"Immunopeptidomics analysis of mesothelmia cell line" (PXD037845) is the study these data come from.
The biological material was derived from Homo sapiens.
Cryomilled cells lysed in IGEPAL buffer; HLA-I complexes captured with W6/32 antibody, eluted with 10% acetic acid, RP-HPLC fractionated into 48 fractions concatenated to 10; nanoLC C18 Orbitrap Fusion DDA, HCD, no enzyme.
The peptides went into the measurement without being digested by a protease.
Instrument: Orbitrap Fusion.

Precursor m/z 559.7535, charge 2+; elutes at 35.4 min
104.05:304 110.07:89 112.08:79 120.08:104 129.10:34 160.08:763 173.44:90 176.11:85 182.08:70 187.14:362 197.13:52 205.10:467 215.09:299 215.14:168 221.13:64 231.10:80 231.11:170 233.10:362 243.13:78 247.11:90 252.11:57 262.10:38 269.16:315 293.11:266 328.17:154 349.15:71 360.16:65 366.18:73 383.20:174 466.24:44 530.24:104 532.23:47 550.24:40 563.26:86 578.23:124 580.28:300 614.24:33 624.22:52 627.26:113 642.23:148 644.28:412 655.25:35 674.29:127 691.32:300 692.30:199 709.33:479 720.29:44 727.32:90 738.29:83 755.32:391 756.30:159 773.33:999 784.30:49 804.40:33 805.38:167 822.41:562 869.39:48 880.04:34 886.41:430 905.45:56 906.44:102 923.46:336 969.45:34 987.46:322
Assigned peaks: 773.33 y6 | 822.41 y7-CH4SO | 709.33 y6-CH4SO | 205.10 a2 | 886.41 y7 | 644.28 y5 | 755.32 y6-H2O | 187.14 TI-CO internal | 233.10 b2 | 923.46 y8-CH4SO | 987.46 y8 | 269.16 y2 | 104.05 imm M | 580.28 y5-CH4SO | 215.09 b2-H2O | 383.20 y3 | 215.14 TI internal | 756.30 y6-NH3 | 328.17 b3-H2O | 627.26 y5-NH3 | 530.24 y4 | 110.07 imm H | 243.13 IE internal | 366.18 y3-NH3 | 252.11 NH internal | 197.13 TI-H2O internal | 869.39 y7-NH3 | 466.24 y4-CH4SO | 969.45 y8-H2O
Proposed peptides:
1. MTIENM(+15.99)NHL | almost certain
Mods: oxidation on M6; Calculated monoisotopic mass: 1117.4896 Da; Intensity explained: 66%; Cleavages seen: 7 of 8; From protein: Mini-chromosome maintenance complex-binding protein (MCMBP, Q9BTE3); Protein positions: 422-430; Species: Homo sapiens